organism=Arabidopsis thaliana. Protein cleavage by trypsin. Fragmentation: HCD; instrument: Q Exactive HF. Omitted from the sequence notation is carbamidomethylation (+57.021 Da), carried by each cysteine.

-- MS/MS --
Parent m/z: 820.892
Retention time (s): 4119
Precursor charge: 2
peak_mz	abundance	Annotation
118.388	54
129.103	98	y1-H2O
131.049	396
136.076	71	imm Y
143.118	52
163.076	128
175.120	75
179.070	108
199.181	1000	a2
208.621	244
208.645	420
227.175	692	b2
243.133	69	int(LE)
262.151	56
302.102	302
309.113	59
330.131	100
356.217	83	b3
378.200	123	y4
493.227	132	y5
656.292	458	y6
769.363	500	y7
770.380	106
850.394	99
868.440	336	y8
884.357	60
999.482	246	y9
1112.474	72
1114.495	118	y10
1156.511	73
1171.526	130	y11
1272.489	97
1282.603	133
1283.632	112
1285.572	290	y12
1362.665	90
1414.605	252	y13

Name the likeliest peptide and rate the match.
ILENGN(+0.98)MVIYDSSGK, 95%

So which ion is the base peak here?
At m/z 199.181 the ion is a2, which denotes the first 2 residues (IL), charge 1+, minus CO.